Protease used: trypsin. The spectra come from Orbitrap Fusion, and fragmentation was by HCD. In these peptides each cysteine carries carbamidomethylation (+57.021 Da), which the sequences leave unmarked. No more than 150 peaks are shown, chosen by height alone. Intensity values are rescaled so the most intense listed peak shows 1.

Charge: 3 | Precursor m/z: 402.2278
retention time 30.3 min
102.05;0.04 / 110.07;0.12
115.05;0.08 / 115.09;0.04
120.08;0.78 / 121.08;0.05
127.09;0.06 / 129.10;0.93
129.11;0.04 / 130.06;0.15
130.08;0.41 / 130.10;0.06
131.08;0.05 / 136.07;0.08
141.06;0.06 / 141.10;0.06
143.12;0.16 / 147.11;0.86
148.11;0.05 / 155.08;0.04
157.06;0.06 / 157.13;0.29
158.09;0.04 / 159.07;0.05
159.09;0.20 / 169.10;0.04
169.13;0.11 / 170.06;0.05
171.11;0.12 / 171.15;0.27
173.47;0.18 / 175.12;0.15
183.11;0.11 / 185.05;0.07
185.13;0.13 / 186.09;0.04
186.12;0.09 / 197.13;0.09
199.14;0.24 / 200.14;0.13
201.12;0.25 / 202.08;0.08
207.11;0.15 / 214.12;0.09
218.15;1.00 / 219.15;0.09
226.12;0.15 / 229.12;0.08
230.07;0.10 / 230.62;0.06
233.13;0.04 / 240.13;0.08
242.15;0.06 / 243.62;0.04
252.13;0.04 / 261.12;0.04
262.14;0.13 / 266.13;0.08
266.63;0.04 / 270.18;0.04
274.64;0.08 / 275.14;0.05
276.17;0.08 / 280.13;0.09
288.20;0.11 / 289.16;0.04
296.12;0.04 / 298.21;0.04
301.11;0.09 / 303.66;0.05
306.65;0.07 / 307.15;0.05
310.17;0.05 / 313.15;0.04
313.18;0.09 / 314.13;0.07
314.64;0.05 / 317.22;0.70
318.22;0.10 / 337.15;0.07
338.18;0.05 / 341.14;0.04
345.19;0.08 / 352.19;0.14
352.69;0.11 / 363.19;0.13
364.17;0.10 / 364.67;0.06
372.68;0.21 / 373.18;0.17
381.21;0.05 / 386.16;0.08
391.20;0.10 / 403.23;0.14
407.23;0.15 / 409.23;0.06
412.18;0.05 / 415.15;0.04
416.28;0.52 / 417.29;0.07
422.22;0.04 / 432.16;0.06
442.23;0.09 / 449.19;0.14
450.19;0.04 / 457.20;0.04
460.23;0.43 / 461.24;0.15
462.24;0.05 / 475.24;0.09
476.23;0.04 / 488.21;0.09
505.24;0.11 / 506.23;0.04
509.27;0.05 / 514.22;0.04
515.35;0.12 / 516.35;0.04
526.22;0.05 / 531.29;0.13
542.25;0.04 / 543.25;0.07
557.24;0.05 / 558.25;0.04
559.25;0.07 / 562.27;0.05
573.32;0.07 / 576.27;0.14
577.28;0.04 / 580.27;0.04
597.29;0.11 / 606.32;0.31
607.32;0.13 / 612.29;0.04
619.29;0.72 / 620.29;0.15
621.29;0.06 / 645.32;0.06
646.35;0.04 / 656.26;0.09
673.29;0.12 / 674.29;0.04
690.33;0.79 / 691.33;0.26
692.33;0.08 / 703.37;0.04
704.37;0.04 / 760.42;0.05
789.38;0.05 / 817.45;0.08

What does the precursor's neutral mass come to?
Evaluating 3 × (m/z − 1.00728) gives 1203.662 Da.

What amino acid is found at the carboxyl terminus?
Lysine [K].

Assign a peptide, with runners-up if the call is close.
FKDNANVVVAK, 0.99

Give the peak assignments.
y(2) 218.15; y(1)-H2O 129.10; y(1) 147.11; immonium F 120.08; y(3) 317.22; y(4) 416.28; y(1)-NH3 130.08; y(2)-NH3 201.12; b(5) 576.27; y(2)-H2O 200.14; y(5) 515.35; b(6)-NH3 673.29; b(4) 505.24; y(3) isotope 318.22; b(3) 391.20; b(5)-NH3 2+ 280.13; b(4)-NH3 488.21; int. DNA 301.11; int. NVV 313.18; y(2) isotope 219.15; b(2) 276.17; y(4) isotope 417.29; b(6)-NH3 2+ 337.15; immonium F isotope 121.08; y(1) isotope 148.11; b(7) 789.38; b(6)-NH3 isotope 674.29; int. VVA 270.18; int. VVV 298.21; b(5) isotope 577.28; y(5) isotope 516.35
Looks chimeric with: IAGLCNR [z=2] - y(1) 175.12; b(2) 185.13; b(3) 242.15; y(2) 289.16; y(3) 449.19; y(4) 562.27; y(5) 619.29; y(6) 690.33